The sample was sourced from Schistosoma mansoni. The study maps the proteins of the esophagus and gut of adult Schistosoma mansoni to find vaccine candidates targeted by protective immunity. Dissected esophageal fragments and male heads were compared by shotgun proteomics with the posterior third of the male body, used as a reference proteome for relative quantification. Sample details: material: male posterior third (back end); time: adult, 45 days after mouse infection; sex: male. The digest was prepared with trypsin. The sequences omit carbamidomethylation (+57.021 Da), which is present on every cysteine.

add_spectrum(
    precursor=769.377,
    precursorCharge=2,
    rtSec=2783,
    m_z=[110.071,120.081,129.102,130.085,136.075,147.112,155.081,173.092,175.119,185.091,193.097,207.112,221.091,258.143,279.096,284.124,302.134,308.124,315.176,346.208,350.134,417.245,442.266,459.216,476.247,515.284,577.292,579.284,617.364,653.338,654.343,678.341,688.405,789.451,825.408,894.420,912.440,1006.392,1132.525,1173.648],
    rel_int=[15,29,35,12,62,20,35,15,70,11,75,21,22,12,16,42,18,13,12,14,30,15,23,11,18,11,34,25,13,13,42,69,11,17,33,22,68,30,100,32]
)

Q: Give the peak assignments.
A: 147.112 [y1 +K], 346.208 [y3 +AQ], 417.245 [y4 +A], 617.364 [y6 +SL], 688.405 [y7 +A], 789.451 [y8 +T], 173.092 [b2 +AT], 302.134 [b3 +E], 129.102 [y1-H2O], 130.085 [y1-NH3], 258.143 [y2-NH3], 155.081 [b2-H2O], 284.124 [b3-H2O]

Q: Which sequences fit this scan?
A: ATEMSTQTASLAAQK
P(correct): 0.99